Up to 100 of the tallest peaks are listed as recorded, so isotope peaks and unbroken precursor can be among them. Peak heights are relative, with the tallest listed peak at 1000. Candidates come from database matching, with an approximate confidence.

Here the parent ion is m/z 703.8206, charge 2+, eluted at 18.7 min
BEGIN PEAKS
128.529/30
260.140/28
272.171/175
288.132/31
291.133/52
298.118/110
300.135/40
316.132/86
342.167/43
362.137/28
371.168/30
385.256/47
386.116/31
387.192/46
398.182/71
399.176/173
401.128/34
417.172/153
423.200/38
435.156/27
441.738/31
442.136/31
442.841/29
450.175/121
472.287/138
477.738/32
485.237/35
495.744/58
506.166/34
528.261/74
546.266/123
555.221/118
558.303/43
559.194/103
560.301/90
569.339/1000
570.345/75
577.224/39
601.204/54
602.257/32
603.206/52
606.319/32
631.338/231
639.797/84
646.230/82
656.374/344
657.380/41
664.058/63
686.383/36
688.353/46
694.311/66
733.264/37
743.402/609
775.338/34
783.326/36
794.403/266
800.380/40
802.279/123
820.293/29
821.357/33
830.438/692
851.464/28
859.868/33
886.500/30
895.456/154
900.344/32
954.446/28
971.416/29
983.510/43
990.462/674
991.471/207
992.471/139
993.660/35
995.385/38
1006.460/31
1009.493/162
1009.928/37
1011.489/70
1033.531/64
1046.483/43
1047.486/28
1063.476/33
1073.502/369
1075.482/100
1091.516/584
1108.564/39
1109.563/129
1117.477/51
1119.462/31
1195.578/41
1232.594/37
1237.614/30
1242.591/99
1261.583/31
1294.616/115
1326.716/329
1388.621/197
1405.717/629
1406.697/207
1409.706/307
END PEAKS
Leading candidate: EWTC(cam)SSSPSLPR, confident
PTMs: carbamidomethylation on C4
Intensity explained: 51%
Bond coverage: 9 of 11
Residues whose order the peaks leave open: E1-W2, P11-R12
Fragment annotation:
569.339 y(5)
830.438 y(8)
990.462 y(9)
743.402 y(7)
1091.516 y(10)
1073.502 y(10)-H2O
656.374 y(6)
991.471 y(9) 13C
272.171 y(2)
417.172 b(3)
992.471 y(9) 13C2
472.287 y(4)
546.266 y(10)^2
298.118 b(2)-H2O
559.194 b(4)-H2O
316.132 b(2)
646.230 b(5)-H2O
570.345 y(5) 13C
495.744 y(9)^2
1117.477 b(10)-H2O
385.256 y(3)
657.380 y(6) 13C
733.264 b(6)-H2O
288.132 a(2)
820.293 b(7)-H2O
Probable co-eluting peptide: LGEVNTYAGDLQK [z=2] - y(5) 560.301, y(6) 631.338, y(7) 794.403, y(8) 895.456, y(9) 1009.493, y(10) 1108.564, y(11) 1237.614

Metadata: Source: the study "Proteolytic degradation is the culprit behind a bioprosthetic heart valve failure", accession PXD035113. Sample species: Homo sapiens. Proteins were proteolysed with trypsin. Instrument: maXis.